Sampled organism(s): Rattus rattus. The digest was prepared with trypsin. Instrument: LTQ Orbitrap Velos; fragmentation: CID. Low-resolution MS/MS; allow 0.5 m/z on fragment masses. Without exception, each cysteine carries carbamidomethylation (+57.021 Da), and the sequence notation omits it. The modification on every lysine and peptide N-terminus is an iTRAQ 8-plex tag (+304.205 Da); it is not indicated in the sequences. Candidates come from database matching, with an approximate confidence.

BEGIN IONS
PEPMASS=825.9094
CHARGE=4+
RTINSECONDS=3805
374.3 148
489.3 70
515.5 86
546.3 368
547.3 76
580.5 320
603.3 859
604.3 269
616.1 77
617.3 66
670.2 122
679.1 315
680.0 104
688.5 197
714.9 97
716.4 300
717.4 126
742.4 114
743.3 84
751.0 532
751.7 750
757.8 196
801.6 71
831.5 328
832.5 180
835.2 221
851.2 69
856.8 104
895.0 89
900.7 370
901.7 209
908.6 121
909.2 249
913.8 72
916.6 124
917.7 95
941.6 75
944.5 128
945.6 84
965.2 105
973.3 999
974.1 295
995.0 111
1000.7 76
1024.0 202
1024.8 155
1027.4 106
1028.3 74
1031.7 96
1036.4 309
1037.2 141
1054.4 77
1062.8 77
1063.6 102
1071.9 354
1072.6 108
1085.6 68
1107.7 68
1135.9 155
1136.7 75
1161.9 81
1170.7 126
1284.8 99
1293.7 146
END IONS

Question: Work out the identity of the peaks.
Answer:
374.3 → y4+
489.3 → y5+
546.3 → y6+
547.3 → y6+ iso1
580.5 → b8++
603.3 → y7+
604.3 → y7+ iso1
679.1 → y15++
688.5 → b4+
714.9 → y23+++
716.4 → y8+
717.4 → y8+ iso1
751.0 → b12++
801.6 → b5+
831.5 → y9+
832.5 → y9+ iso1
835.2 → b14++
900.7 → y19++
908.6 → b15++
916.6 → b6+
944.5 → y10+
945.6 → y10+ iso1
973.3 → b16++
1031.7 → y11+
1036.4 → y22++
1071.9 → y23++
1135.9 → b20++ or y24++

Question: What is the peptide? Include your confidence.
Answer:
1. LQAALDNEAGGRPAM(ox)EPGNGSLDLGGDAAGR: 99%

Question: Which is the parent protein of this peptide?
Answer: Heterogeneous nuclear ribonucleoprotein U (Hnrnpu, Q6IMY8, Rattus norvegicus), residues 38 to 68.

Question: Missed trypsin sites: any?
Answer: Zero missed sites.

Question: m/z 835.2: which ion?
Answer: m/z 835.2 is labelled b14++, which refers to the first 14 residues (LQAALDNEAGGRPA), charge 2+.

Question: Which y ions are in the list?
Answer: y4, y5, y6, y7, y8, y9, y10, y11, y15, y19, y22 and y23.